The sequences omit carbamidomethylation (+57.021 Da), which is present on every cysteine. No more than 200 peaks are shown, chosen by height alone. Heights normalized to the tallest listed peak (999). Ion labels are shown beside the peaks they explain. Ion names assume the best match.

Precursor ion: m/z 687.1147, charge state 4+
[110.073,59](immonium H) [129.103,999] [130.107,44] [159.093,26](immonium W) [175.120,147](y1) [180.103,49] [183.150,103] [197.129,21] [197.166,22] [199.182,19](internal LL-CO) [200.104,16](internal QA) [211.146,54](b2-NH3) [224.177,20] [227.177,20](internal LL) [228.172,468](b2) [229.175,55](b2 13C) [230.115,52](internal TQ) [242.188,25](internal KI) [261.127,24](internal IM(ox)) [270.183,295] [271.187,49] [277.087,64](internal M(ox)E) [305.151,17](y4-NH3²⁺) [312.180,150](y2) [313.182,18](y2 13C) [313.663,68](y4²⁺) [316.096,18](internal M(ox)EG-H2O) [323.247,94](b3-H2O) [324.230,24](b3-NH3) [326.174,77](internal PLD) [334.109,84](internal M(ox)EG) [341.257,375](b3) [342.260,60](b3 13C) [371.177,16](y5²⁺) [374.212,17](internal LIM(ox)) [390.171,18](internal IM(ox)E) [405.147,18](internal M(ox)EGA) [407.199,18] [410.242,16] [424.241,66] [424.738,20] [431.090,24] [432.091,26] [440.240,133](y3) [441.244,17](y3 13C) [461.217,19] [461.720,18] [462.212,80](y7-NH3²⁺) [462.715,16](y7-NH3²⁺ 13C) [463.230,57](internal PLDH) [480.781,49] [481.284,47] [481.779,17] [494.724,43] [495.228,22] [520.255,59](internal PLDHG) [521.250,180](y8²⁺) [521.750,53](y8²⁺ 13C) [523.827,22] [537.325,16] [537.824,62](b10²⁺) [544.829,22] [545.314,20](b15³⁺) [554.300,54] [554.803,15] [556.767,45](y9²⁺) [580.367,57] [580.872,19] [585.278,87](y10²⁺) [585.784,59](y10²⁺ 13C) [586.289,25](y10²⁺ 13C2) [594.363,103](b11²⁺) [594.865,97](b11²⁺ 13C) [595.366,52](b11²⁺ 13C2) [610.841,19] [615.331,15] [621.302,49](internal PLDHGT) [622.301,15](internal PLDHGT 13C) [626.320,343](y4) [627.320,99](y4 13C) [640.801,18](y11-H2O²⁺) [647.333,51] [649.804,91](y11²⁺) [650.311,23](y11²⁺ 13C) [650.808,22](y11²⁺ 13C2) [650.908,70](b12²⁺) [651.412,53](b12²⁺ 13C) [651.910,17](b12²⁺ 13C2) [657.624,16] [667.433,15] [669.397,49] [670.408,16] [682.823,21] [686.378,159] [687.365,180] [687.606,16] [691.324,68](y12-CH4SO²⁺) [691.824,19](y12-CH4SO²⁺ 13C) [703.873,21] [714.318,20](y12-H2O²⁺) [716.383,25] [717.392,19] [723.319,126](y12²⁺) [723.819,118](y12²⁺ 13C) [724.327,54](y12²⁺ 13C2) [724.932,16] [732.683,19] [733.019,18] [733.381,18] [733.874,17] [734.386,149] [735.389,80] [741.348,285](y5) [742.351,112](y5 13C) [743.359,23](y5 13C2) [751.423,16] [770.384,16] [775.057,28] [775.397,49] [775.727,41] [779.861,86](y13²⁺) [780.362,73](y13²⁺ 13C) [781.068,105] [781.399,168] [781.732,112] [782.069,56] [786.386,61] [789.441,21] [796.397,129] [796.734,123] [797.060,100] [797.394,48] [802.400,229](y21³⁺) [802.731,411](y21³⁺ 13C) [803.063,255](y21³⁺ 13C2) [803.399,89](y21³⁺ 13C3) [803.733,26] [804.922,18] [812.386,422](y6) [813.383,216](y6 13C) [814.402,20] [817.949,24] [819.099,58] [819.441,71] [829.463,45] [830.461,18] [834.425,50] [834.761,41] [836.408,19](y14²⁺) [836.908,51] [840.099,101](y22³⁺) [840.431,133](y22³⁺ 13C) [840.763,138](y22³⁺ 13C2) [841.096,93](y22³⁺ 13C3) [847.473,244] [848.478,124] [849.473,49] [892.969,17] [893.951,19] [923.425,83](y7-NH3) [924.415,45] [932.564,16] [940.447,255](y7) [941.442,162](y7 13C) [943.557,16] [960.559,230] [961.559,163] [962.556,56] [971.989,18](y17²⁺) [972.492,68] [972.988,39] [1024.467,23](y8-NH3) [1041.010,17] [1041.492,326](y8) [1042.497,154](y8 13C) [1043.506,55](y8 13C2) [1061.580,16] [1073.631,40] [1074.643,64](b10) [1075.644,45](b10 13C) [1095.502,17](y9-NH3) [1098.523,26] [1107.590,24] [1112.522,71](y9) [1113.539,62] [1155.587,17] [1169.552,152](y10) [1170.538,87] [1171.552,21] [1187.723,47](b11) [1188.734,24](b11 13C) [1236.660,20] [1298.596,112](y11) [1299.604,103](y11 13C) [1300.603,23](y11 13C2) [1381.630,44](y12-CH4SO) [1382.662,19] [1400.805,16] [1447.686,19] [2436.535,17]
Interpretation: VKIPLDHGTLLIM(ox)EGATQADWQHR
Certainty: 99%
Modifications: oxidation on M13; Elemental formula: C121H193N35O36S; Precursor mass error: +8.3 ppm; Share of listed intensity explained: 59%; Cleavages seen: 17 of 23

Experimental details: Sample species: Homo sapiens. Digestion enzyme: trypsin. The data were collected using HCD fragmentation.